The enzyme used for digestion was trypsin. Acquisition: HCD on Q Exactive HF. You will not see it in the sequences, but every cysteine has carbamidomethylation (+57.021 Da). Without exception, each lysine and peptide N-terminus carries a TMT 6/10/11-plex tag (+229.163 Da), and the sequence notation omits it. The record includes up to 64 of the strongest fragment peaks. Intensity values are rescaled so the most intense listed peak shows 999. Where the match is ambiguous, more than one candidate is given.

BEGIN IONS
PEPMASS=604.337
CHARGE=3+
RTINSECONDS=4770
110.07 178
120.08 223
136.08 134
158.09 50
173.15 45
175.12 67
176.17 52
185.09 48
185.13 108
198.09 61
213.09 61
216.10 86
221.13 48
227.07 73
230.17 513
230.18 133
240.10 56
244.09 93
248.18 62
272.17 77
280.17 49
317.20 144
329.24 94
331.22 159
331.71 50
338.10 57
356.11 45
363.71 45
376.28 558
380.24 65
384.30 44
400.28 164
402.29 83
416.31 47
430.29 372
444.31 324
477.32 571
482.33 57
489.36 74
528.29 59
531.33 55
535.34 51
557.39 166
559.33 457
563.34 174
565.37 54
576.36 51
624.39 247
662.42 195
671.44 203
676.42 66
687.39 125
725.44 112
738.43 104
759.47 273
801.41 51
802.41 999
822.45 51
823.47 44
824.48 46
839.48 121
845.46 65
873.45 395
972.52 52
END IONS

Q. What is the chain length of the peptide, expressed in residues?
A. The peptide is 12 residues long.

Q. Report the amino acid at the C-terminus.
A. Lysine (K)

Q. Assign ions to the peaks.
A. 376.28 y1, 477.32 y2, 624.39 y3, 725.44 y4, 839.48 y5, 317.20 b1, 430.29 b2, 559.33 b3, 687.39 b4, 802.41 b5, 873.45 b6, 972.52 b7, 822.45 y5-17, 402.29 a2, 531.33 a3, 845.46 a6, 198.09 int NT-18, 216.10 int NT, 244.09 int QD, 120.08 Imm-F, 230.17 whole tag

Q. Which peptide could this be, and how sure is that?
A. SIEQDAVNTFTK
P(correct): 99%